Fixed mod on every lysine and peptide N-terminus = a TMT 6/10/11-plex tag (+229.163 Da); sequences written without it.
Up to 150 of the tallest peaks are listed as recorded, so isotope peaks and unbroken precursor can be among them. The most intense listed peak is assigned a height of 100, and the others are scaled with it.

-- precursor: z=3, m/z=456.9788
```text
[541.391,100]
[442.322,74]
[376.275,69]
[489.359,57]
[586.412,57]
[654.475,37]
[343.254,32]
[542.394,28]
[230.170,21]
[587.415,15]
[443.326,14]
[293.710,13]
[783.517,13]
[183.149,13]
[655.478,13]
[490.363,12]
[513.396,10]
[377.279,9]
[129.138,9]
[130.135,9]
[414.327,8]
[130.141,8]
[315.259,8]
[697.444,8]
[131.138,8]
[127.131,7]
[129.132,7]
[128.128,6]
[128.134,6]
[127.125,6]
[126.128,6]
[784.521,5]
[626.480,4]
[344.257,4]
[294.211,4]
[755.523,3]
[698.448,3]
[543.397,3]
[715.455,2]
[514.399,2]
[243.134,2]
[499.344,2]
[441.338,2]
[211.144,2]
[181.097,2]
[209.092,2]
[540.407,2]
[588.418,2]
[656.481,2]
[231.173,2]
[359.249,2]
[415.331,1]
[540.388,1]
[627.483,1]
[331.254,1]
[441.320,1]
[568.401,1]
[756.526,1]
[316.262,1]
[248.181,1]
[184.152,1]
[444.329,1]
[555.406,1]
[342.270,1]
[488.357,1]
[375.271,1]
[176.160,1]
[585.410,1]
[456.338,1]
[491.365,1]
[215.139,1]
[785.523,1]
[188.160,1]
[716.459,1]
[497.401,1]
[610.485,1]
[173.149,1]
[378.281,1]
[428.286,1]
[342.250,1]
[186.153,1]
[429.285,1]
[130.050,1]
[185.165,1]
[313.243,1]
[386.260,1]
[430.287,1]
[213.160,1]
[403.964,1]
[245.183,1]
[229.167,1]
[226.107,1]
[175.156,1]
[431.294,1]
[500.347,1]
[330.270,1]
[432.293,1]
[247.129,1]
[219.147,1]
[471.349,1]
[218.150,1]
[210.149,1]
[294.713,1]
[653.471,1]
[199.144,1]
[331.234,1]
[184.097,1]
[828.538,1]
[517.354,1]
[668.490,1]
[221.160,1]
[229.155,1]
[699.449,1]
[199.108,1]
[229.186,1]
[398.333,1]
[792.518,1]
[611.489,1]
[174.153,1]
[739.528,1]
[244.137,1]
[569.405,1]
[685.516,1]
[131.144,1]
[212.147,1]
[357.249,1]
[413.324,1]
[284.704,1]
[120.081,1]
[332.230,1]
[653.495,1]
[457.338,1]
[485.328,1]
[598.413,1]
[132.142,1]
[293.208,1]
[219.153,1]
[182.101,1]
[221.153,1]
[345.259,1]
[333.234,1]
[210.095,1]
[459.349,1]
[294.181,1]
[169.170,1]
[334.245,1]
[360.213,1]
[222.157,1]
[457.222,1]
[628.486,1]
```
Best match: LVVLEPLK [0.99]
Chemical formula: C60[13C]8H119N11[15N]2O15 | Explained intensity: 94% | Backbone bonds with an ion: 7 of 7 | Neutral mass: 1367.915 Da
Fragment matches: reporter = 126.13, reporter = 127.13, reporter = 127.13, reporter = 128.13, reporter = 128.13, reporter = 129.13, reporter = 129.14, reporter = 130.14, reporter = 130.14, reporter = 131.14, reporter = 131.14, reporter isotope = 132.14, internal-PL-CO = 183.15, internal-PL-CO isotope = 184.15, internal-VL-CO = 185.17, internal-VV = 199.14, internal-PL = 211.14, internal-PL isotope = 212.15, internal-VL = 213.16, internal-LE-CO = 215.14, whole tag = 230.17, whole tag isotope = 231.17, internal-LE = 243.13, internal-LE isotope = 244.14, y2^2 = 245.18, y3^2 = 293.71, y3^2 isotope = 294.21, y3^2 2nd isotope = 294.71, a1 = 315.26, a1 isotope = 316.26, b1 = 343.25, b1 isotope = 344.26, b1 2nd isotope = 345.26, y1-NH3 = 359.25, y1 = 376.28, y1 isotope = 377.28, y1 2nd isotope = 378.28, a2 = 414.33, a2 isotope = 415.33, b2 = 442.32, b2 isotope = 443.33, b2 2nd isotope = 444.33, y2-H2O = 471.35, y2 = 489.36, y2 isotope = 490.36, y2 2nd isotope = 491.37, a3 = 513.40, a3 isotope = 514.40, b3 = 541.39, b3 isotope = 542.39, b3 2nd isotope = 543.40, y3-H2O = 568.40, y3-H2O isotope = 569.41, y3 = 586.41, y3 isotope = 587.42, y3 2nd isotope = 588.42, a4 = 626.48, a4 isotope = 627.48, a4 2nd isotope = 628.49, b4 = 654.48, b4 isotope = 655.48, b4 2nd isotope = 656.48, y4-H2O = 697.44, y4-H2O isotope = 698.45, y4-H2O 2nd isotope = 699.45, y4 = 715.46, y4 isotope = 716.46, a5 = 755.52, a5 isotope = 756.53, b5 = 783.52, b5 isotope = 784.52, b5 2nd isotope = 785.52, y5 = 828.54

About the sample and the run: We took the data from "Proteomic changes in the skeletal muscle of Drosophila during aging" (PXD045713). The sample originates from Drosophila melanogaster. Recorded for this sample: run type: fraction series; strain: w1118; material: thorax (skeletal muscle), male; mixed conditions: age 1 week and 8 weeks; fraction: 12. The protease here was trypsin. The peptide ions were fragmented by HCD; the mass spectrometer was Orbitrap Fusion.